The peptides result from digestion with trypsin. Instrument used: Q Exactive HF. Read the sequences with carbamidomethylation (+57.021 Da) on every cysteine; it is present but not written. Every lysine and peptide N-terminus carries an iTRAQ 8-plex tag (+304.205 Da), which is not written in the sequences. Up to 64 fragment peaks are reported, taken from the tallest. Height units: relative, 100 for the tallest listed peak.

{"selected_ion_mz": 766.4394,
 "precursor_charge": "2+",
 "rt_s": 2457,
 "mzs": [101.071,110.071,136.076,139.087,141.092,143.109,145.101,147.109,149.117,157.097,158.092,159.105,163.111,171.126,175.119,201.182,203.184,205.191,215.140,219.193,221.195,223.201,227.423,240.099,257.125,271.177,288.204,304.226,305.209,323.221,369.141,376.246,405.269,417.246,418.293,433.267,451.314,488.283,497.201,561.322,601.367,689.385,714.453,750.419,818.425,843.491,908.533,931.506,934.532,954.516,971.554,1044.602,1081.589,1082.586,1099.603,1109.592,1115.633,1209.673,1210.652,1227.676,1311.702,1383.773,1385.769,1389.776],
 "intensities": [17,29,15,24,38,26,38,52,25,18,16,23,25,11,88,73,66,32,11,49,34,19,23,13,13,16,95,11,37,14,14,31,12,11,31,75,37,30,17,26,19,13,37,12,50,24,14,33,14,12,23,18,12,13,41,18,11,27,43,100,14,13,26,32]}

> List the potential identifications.
QQQELIAELR
Estimated confidence: 0.99

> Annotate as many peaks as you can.
101.07,imm. Q
158.09,y1-NH3+
175.12,y1+
257.13,int. QQ
271.18,y2-NH3+
288.20,y2+
305.21,tag ion
405.27,a1+
417.25,y3+
433.27,b1+
488.28,y4+
561.32,b2+
601.37,y5+
689.39,b3+
714.45,y6+
818.43,b4+
843.49,y7+
931.51,b5+
954.52,y8-NH3+
971.55,y8+
1044.60,b6+
1081.59,y9-H2O+
1082.59,y9-NH3+
1099.60,y9+
1115.63,b7+
1227.68,b8-NH3+

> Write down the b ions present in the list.
b1, b2, b3, b4, b5, b6 and b7.

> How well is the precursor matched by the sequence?
That is an error of -2.0 ppm, since the calculated m/z is 766.4409.